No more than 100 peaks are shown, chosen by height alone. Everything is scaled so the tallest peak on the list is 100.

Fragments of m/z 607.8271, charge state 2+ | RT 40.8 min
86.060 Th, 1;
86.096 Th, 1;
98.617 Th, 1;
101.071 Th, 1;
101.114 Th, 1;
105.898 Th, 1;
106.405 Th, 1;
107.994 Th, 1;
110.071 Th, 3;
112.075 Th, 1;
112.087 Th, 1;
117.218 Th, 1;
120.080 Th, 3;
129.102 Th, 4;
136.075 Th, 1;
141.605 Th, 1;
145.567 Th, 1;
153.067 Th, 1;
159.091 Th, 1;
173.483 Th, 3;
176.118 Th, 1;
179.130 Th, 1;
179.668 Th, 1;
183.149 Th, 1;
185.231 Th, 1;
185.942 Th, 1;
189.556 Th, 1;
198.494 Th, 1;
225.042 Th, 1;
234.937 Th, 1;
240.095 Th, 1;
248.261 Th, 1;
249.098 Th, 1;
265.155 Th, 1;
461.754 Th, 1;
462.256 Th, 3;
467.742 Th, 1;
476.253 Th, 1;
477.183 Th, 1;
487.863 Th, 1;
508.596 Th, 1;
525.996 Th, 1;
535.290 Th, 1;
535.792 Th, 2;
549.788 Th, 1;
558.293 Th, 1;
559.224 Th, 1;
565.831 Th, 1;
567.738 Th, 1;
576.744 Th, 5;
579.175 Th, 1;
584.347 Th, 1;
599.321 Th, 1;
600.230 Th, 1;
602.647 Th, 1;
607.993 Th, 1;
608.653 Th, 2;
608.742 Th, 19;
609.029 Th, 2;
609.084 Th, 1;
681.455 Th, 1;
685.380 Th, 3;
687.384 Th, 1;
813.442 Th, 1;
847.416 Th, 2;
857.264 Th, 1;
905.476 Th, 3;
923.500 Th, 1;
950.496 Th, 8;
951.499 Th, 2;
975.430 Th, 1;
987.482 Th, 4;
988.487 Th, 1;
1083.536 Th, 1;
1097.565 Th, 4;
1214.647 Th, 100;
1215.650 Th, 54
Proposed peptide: KVWRDQHFV
Probability: 99%
Formula: C57H83N17O13
Calculated mass: 1213.6356 Da
Mass error: +3.3 ppm
Share of listed intensity explained: 70%
Backbone bonds with an ion: 5 of 8
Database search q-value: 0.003
From protein: Transferrin receptor protein 1 (TFRC, P02786)
Taxon: Homo sapiens
Neutral mass: 1213.640 Da
Order not shown by the fragments: K1-V2, W3-D5
Peak assignments: y2 265.16, y7 987.48, b5 685.38, b6 813.44, b7 950.50, b8 1097.57, precursor-NH3 2+ 599.32, precursor 1214.65, imm. Q 101.07, imm. H 110.07, imm. R-NH3 112.09, imm. F 120.08, imm. W 159.09, b7 13C 951.50, y7 13C 988.49, precursor 13C 1215.65

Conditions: Sampled organism(s): Homo sapiens. Conditions of this sample: run type: fraction series; strain: SK-N-MC expressing HLA-A*02:01; material: cells; health: Ewing sarcoma; treatment: untreated; extract: HLA class I peptides (bb7.2 immunoprecipitation); fraction: 8. Protease: none. The spectra were recorded on Orbitrap Fusion.